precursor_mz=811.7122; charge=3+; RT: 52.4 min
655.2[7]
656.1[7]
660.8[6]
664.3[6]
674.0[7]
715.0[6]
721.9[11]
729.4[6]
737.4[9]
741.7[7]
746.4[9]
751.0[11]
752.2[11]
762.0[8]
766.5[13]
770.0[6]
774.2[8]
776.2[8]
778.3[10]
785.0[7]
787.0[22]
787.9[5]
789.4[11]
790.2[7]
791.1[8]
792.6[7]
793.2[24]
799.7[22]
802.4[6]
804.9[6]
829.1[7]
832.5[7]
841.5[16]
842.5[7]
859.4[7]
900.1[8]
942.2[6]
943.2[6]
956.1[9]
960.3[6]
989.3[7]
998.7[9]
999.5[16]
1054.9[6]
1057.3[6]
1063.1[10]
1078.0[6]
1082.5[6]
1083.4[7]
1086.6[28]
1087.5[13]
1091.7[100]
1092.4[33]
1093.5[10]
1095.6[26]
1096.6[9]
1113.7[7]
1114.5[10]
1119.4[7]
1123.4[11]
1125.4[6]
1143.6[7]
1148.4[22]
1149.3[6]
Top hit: HLGQSLDC[Carbamidomethyl]NANVYMRPWENK selected as M+1
Estimated confidence: fairly confident
Modified residues: carbamidomethylation on C8; Calculated mass: 2431.1161 Da; Explained intensity: 26%; Cleavages seen: 7 of 19; Stretches of unproven order: Q4-D7, C8-V12, M14-E18, N19-K20
Fragment ions: 1091.7 (y18^2+), 1086.6 (b18^2+), 1148.4 (y19^2+), 841.5 (y13^2+), 1123.4 (y8), 1063.1 (y17^2+), 960.3 (y7)

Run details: Digestion was done with trypsin. Fragmented by CID. Fragment tolerance: 0.5 m/z.